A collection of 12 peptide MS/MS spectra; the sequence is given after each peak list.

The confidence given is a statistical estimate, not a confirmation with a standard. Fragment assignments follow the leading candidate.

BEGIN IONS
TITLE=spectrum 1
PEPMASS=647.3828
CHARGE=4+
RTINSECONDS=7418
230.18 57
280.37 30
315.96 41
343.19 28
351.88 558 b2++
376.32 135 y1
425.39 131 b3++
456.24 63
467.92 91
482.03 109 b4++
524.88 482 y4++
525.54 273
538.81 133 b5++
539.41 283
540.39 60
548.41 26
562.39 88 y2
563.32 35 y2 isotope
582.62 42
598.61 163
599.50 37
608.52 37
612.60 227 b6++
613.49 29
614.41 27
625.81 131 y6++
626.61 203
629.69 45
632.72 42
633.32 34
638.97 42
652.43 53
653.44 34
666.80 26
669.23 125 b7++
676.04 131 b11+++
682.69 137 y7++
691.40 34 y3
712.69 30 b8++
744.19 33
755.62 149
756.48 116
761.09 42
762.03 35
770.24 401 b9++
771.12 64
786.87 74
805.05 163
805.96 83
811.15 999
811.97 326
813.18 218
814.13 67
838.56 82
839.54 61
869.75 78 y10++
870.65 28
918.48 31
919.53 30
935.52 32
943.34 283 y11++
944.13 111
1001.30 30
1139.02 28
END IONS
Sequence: [TMT6plex]-K[TMT6plex]DFINFISDK[TMT6plex]EWK[TMT6plex]
Confidence: firm, 99%
Other contenders: -
Theoretical neutral mass: 2585.5029 Da | Cleavages seen: 11 of 12 | From protein: Thioredoxin-related transmembrane protein 1 (TMX1, Q9H3N1)

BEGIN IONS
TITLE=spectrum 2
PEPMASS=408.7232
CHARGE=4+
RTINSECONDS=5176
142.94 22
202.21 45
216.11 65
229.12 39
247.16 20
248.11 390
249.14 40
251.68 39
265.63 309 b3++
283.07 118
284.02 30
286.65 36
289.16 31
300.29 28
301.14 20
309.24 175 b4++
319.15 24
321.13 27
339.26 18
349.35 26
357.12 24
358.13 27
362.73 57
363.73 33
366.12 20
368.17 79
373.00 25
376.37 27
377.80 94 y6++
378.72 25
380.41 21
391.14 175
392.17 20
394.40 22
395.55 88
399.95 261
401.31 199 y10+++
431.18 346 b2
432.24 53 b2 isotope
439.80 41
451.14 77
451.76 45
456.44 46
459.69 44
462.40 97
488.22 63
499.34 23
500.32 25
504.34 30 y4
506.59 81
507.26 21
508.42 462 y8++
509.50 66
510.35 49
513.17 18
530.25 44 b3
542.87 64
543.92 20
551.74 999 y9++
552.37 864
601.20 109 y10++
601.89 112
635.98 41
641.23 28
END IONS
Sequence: [TMT6plex]-NSVSNFLHSLER
Confidence: firm, 98%
Other contenders: -
Theoretical neutral mass: 1630.8630 Da | Cleavages seen: 5 of 11 | From protein: Acetyl-CoA carboxylase 1 (ACACA, Q13085)

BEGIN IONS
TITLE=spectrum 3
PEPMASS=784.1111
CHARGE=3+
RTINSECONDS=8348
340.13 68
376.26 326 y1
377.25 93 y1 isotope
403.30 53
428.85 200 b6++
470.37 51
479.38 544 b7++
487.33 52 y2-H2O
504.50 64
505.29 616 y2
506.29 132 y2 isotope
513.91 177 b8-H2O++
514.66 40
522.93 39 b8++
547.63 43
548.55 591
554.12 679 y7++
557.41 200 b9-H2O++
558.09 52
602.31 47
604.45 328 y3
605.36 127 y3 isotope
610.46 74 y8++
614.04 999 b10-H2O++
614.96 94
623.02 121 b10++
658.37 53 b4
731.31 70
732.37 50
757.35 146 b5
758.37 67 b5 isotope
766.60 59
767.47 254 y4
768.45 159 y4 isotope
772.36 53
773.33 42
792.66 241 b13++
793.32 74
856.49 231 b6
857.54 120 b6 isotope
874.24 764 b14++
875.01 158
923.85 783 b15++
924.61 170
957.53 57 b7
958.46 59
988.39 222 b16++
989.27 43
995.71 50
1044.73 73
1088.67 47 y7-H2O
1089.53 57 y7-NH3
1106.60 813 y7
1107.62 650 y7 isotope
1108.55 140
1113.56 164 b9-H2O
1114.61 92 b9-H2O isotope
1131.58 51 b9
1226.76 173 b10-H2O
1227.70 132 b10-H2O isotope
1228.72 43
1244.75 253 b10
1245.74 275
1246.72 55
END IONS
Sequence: [TMT6plex]-GEIEVVTSSLPELYVEK[TMT6plex]
Confidence: firm, 99%
Other contenders: -
Theoretical neutral mass: 2349.3085 Da | Cleavages seen: 11 of 16 | From protein: Periodic tryptophan protein 2 homolog (PWP2, Q15269)

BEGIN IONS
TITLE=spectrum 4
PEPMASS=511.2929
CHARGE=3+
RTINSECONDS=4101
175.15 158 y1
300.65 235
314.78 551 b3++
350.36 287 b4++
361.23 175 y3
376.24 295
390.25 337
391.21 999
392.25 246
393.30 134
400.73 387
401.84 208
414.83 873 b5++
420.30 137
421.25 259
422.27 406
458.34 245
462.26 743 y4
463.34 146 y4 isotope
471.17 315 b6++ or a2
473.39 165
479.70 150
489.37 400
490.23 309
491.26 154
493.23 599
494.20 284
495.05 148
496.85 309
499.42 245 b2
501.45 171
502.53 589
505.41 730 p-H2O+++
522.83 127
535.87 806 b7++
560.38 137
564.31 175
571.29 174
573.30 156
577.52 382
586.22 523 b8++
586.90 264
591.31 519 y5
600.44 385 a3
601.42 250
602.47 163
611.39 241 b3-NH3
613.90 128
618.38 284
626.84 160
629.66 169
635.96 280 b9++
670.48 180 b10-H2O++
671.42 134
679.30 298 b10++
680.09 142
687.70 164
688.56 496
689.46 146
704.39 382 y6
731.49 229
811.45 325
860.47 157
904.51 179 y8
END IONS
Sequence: [TMT6plex]-RLEAELETVSR
Confidence: firm, 99%
Other contenders: -
Theoretical neutral mass: 1530.8569 Da | Cleavages seen: 9 of 10 | From protein: CAP-Gly domain-containing linker protein 2 (CLIP2, Q9UDT6)

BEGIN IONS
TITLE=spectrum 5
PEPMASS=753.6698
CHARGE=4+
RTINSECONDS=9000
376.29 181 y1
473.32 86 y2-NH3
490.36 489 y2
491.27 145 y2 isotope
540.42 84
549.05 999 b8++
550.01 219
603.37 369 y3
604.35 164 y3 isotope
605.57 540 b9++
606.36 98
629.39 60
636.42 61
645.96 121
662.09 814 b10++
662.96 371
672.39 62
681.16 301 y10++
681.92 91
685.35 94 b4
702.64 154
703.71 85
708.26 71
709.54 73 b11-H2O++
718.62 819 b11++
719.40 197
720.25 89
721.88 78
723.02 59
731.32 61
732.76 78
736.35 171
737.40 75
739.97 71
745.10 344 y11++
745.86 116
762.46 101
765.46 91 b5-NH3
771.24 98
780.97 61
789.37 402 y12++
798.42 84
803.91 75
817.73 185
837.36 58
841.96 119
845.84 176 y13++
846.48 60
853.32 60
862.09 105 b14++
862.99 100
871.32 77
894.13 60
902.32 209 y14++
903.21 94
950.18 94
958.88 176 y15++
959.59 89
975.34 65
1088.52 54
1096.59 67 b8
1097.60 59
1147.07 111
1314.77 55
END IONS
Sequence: [TMT6plex]-EPQTPTNVIILSEAEEESLVLNK[TMT6plex]
Confidence: firm, 99%
Other contenders: -
Theoretical neutral mass: 3010.6480 Da | Cleavages seen: 11 of 22 | From protein: Nuclear pore complex protein Nup88 (NUP88, Q99567)

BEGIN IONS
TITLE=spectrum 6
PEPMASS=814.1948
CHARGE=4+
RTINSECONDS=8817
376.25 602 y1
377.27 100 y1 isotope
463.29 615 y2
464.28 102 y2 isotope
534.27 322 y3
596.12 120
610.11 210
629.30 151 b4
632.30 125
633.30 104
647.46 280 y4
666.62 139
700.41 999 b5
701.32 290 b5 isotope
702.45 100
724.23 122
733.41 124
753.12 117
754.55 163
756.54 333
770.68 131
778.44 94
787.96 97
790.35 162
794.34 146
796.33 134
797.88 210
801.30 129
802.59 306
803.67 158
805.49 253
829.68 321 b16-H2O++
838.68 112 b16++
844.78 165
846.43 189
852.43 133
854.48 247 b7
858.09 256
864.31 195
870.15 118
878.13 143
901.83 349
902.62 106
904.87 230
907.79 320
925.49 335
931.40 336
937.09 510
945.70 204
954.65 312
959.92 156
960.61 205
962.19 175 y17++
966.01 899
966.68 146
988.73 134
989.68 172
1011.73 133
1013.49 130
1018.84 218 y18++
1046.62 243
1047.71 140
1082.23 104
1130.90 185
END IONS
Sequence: [TMT6plex]-ATVQAPGPPGLLDGTADDATTVDTLLASK[TMT6plex]
Confidence: good, 90%
Other contenders: -
Theoretical neutral mass: 3252.7495 Da | Cleavages seen: 10 of 28 | From protein: Integrator complex assembly factor BRAT1 (BRAT1, Q6PJG6)

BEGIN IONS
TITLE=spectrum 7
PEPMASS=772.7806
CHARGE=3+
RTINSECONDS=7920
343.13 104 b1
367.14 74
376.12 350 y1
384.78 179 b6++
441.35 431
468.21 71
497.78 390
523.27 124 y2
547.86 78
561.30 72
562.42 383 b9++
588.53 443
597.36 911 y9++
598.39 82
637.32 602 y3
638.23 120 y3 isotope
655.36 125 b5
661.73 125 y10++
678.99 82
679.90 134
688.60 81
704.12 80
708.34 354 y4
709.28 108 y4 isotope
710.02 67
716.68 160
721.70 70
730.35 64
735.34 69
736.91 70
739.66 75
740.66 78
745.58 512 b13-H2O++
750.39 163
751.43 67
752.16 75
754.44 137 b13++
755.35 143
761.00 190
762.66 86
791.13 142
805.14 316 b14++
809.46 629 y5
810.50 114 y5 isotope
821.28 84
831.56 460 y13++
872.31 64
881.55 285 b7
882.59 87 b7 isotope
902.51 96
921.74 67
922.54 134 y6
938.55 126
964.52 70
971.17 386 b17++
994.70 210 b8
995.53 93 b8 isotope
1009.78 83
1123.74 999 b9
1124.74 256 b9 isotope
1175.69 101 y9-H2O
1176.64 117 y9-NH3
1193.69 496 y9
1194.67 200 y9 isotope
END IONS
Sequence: [TMT6plex]-LPGASLLLEPSSLTANM[Oxidation]K[TMT6plex]
Confidence: firm, 99%
Other contenders: -
Theoretical neutral mass: 2315.3176 Da | Cleavages seen: 12 of 17 | From protein: ALK tyrosine kinase receptor (ALK, Q9UM73)

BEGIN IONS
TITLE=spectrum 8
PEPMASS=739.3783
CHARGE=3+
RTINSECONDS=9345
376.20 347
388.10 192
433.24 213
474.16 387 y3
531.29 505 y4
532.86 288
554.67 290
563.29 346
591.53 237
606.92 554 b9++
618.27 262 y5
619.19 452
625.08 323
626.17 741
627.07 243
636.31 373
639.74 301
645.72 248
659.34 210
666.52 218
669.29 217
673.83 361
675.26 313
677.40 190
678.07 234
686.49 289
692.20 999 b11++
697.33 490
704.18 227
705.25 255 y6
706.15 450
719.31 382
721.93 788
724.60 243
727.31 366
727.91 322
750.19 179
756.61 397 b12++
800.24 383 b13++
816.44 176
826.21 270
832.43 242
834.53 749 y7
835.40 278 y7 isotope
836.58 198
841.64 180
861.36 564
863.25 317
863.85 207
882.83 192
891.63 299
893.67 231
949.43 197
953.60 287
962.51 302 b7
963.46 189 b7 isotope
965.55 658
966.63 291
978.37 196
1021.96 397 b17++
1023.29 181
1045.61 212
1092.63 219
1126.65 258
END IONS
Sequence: [TMT6plex]-GLSVNDFYSGLESSGWLR
Confidence: good, 90%
Other contenders: -
Theoretical neutral mass: 2215.1112 Da | Cleavages seen: 8 of 17 | From protein: Phosphatidylinositol-3,5-bisphosphate 3-phosphatase MTMR6 (MTMR6, Q9Y217)

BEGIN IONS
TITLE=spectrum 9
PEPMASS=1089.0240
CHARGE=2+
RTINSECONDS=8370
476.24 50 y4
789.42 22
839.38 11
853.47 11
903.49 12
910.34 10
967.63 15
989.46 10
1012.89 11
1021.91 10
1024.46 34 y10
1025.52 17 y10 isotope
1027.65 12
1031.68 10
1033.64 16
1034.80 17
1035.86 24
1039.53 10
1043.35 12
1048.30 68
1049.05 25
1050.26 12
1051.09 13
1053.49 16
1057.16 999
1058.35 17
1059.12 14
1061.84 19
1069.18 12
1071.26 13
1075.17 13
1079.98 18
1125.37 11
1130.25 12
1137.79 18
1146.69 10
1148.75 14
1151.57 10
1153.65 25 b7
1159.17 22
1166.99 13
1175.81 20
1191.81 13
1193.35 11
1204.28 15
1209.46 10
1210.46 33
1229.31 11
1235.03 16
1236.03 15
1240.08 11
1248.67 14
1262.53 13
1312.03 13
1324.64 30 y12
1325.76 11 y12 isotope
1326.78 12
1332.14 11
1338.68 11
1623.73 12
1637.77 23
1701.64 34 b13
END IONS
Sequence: [TMT6plex]-LFSM[Oxidation]ENWGGATFDVAMR
Confidence: good, 90%
Other contenders: -
Theoretical neutral mass: 2176.0284 Da | Cleavages seen: 3 of 16 | From protein: Pyruvate carboxylase, mitochondrial (PC, P11498)

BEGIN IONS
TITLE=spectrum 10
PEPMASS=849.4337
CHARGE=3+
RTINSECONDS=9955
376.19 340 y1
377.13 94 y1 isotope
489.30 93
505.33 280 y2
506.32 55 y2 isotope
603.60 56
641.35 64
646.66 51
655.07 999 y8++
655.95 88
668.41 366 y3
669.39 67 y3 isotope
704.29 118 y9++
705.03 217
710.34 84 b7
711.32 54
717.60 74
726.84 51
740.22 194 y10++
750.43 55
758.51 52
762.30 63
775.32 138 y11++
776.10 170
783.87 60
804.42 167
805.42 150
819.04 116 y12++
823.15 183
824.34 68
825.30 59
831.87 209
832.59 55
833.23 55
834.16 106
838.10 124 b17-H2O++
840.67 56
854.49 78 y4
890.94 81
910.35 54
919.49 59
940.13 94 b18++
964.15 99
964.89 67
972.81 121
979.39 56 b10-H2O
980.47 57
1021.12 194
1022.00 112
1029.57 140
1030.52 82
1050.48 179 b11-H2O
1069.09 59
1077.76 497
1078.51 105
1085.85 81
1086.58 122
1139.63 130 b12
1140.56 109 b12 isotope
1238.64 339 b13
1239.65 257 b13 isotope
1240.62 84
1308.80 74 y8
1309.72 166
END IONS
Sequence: [Acetyl]-AAPEAEVLSSAAVPDLEWYEK[TMT6plex]
Confidence: firm, 99%
Other contenders: -
Theoretical neutral mass: 2545.2791 Da | Cleavages seen: 10 of 20 | From protein: MAD2L1-binding protein (MAD2L1BP, Q15013)

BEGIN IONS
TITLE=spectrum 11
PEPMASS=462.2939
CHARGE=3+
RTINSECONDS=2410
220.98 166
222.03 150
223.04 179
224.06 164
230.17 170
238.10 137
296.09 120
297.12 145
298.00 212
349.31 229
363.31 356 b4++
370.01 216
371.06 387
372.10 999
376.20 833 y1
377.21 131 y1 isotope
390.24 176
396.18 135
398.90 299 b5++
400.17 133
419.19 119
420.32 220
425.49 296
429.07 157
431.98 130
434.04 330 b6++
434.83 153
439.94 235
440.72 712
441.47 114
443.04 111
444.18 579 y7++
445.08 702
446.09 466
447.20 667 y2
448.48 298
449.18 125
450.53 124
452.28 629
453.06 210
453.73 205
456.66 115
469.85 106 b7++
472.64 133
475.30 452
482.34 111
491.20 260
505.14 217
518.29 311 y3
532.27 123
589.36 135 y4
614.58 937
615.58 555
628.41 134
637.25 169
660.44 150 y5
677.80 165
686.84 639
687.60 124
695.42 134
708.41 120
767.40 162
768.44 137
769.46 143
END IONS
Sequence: [TMT6plex]-RLPEAAAAK[TMT6plex]
Confidence: firm, 99%
Other contenders: -
Theoretical neutral mass: 1383.8604 Da | Cleavages seen: 6 of 8 | From protein: E3 ubiquitin-protein ligase MARCHF11 (MARCHF11, A6NNE9)

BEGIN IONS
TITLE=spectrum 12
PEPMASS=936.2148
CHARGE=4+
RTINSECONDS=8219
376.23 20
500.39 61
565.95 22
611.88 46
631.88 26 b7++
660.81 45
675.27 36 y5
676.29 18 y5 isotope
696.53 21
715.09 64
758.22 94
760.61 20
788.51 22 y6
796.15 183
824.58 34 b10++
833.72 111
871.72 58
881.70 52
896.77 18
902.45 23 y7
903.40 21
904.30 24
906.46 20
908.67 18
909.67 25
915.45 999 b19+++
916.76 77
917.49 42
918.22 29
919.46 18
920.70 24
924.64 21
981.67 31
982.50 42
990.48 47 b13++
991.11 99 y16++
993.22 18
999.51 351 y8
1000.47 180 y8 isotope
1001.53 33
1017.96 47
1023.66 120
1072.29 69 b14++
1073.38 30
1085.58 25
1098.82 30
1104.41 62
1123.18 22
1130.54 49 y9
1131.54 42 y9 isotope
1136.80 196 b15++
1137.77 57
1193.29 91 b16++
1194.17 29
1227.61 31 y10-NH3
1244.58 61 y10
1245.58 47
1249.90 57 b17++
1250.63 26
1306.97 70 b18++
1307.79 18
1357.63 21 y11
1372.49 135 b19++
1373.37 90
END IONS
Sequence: [TMT6plex]-ADNNFNK[TMT6plex]EQQNAFYEILNMPNLNEEQR
Confidence: firm, 99%
Other contenders: -
Theoretical neutral mass: 3740.8259 Da | Cleavages seen: 13 of 26 | From protein: Immunoglobulin G-binding protein A (spa, P38507)

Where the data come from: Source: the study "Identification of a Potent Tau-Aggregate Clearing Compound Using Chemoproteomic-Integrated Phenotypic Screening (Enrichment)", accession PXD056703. The biological material was derived from Homo sapiens. The digest was prepared with trypsin. The measurements used Orbitrap Fusion Lumos as the mass spectrometer and CID for fragmentation. The fragment scans are low resolution (about ±0.5 m/z).